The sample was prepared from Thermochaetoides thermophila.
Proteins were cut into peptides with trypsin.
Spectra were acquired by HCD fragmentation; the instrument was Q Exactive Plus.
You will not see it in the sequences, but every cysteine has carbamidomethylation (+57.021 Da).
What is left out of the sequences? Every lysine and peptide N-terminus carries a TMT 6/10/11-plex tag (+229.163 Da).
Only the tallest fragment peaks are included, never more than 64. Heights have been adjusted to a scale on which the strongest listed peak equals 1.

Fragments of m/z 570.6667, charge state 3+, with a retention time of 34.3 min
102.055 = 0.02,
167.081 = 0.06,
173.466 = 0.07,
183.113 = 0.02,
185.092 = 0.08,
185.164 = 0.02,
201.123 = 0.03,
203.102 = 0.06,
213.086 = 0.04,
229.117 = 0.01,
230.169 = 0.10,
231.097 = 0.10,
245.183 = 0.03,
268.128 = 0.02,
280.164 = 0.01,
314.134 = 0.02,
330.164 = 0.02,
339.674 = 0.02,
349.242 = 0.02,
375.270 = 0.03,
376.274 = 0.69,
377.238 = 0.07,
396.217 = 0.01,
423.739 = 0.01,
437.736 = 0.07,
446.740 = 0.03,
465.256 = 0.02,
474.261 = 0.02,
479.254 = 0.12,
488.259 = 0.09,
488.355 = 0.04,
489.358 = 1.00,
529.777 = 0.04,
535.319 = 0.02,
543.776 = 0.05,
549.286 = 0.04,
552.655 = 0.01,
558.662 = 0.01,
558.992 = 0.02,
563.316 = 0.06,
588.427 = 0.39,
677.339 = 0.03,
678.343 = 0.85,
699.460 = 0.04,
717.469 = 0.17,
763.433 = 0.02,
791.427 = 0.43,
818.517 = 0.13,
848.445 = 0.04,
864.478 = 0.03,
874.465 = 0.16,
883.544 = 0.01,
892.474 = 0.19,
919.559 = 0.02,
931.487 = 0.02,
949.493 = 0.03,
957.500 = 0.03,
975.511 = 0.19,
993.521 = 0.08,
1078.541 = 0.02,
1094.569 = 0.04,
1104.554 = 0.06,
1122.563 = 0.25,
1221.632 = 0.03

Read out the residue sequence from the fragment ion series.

The 3+ precursor ion, m/z 570.6667, has neutral mass 1708.978 Da.

Start at 19.018 (water plus a proton) and follow the y series from the C-terminus:
y1 376.274: +357.256 = K(+229.16)
y2 489.358: +113.084 = L/I
y3 588.427: +99.069 = V
y4 717.469: +129.042 = E
y5 818.517: +101.048 = T
y6 919.559: +101.042 = T
What is left from the last y ion to MH+: 790.43 = a stretch of undetermined residues

b-ion ladder, read starting at the N-terminus, from a single proton (1.007):
b1 377.238: +376.231 = F with the terminal +229.16
b2 563.316: +186.078 = W
b3 678.343: +115.027 = D
b4 791.427: +113.084 = L/I
b5 892.474: +101.047 = T
b6 993.521: +101.047 = T
b7 1122.563: +129.042 = E
b8 1221.632: +99.069 = V
Interval from the last b ion to the full peptide (MH+ less H2O): 470.34 = a gap consistent with K(+229.16) + L/I

FWDLTTEVLK is the matched peptide, and its calculated mass is 1708.981 Da. Telling L from I takes more than these masses.

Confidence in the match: 99%
Peak assignments: 102.055 -> imm. E | 185.092 -> internal TT-H2O | 201.123 -> internal DL-CO | 203.102 -> internal TT | 213.086 -> internal TE-H2O | 229.117 -> internal DL | 230.169 -> whole tag | 231.097 -> internal TE | 245.183 -> y2^2 | 330.164 -> internal DLT | 349.242 -> a1 | 376.274 -> y1 | 377.238 -> b1 | 489.358 -> y2 | 535.319 -> a2 | 563.316 -> b2 | 588.427 -> y3 | 678.343 -> b3 | 699.460 -> y4-H2O | 717.469 -> y4 | 763.433 -> a4 | 791.427 -> b4 | 818.517 -> y5 | 864.478 -> a5 | 874.465 -> b5-H2O | 892.474 -> b5 | 919.559 -> y6 | 975.511 -> b6-H2O | 993.521 -> b6 | 1094.569 -> a7 | 1104.554 -> b7-H2O | 1122.563 -> b7 | 1221.632 -> b8